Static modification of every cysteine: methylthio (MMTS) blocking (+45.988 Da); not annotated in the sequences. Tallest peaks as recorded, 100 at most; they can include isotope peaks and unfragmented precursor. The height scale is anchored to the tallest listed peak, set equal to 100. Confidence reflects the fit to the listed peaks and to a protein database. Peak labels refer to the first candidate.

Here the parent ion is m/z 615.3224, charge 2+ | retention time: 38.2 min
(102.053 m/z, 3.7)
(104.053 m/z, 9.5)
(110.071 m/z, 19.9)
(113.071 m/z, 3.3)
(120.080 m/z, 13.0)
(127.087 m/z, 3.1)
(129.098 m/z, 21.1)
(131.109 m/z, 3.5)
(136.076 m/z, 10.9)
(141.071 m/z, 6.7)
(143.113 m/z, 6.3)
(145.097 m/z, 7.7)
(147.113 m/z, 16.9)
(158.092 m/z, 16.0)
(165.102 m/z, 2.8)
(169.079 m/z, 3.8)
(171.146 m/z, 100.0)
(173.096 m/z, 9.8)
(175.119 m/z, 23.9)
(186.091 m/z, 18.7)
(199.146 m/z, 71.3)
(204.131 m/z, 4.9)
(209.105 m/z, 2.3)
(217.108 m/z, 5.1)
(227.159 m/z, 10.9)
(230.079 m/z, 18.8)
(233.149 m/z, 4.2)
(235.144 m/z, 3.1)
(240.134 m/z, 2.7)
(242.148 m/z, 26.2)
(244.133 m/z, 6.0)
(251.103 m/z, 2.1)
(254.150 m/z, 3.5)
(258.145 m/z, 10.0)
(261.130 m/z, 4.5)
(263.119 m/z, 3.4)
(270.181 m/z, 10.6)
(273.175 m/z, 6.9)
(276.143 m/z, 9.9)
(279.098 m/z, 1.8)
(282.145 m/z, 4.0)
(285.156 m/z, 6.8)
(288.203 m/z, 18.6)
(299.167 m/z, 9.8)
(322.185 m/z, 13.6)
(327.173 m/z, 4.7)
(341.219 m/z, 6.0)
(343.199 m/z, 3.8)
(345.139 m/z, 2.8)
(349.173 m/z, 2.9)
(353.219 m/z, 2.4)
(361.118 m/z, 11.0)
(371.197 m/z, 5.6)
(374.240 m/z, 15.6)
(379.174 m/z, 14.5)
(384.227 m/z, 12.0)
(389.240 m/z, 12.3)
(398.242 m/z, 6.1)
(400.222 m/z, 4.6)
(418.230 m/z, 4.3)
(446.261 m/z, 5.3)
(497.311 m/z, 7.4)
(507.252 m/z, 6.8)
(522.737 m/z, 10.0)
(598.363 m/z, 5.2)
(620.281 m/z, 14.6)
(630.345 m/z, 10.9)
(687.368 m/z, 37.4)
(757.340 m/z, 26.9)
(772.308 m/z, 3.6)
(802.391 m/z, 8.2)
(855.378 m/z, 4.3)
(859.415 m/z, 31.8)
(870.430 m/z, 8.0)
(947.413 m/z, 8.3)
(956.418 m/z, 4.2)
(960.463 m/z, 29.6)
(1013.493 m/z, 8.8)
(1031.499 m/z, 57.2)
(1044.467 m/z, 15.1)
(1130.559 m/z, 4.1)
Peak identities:
m/z 147.113: y1
m/z 389.240: y3
m/z 446.261: y4
m/z 630.345: y6
m/z 687.368: y7
m/z 802.391: y8
m/z 859.415: y9
m/z 960.463: y10
m/z 1031.499: y11
m/z 1130.559: y12
m/z 199.146: b2
m/z 270.181: b3
m/z 1013.493: y11-H2O
m/z 507.252: y11-H2O(2+)
m/z 353.219: b4-H2O
m/z 230.079: internal GDG
m/z 345.139: internal ATGD
Proposed sequence: VVATGDGPSGELK
P(correct): 99%
Not ruled out: n/a
Modifications: none | Elemental formula: C52H88N14O20 | Monoisotopic mass: 1228.6299 Da | Mass error: +0.3 ppm | Bonds covered: 10 of 12 | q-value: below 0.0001 | Observed mass: 1228.630 Da

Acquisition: Sample from Gallus gallus. Recorded for this sample: strain: specific-pathogen-free White Leghorn; material: spleen; time: 4 days post-infection. Digestion protease: trypsin. Acquisition was done on Q Exactive.